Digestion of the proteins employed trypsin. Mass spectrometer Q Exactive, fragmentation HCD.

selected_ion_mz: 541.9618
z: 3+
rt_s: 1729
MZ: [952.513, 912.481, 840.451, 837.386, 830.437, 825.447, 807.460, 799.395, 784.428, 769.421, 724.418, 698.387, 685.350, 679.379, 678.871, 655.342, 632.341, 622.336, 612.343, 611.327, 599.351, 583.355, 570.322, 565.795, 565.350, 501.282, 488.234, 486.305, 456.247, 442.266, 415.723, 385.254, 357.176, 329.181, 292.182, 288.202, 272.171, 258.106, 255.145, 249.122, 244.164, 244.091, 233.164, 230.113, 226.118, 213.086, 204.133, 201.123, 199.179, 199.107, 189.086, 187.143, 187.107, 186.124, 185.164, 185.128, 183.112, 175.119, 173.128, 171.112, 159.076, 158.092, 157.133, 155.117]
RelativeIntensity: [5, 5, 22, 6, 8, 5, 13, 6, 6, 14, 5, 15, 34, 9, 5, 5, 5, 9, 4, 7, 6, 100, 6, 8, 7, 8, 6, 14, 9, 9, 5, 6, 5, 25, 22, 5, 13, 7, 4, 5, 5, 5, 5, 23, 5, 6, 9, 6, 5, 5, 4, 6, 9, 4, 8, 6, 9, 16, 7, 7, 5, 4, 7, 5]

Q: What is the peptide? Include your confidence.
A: TQVLQDVAADPTLPR
Chance of being right: 0.99
Alternatives: n/a

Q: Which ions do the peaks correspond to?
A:
y1-NH3 158.092
int VA 171.112
y1 175.119
int PT 199.107
b2-NH3 213.086
b2 230.113
int QD 244.091
y2-NH3 255.145
int AAD 258.106
y2 272.171
y5^2 292.182
b3 329.181
int LQD 357.176
y3 385.254
b4 442.266
int VLQD 456.247
y4 486.305
y5-H2O 565.350
b5 570.322
y5 583.355
b6 685.350
y6 698.387
y7 769.421
b7 784.428
y8 840.451

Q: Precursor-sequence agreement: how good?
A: A theoretical m/z of 541.9615 puts the error at +0.5 ppm.

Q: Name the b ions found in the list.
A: b2, b3, b4, b5, b6 and b7.

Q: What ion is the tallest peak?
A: m/z 583.355 is assigned as y5, that is, the last 5 residues (PTLPR), charge 1+.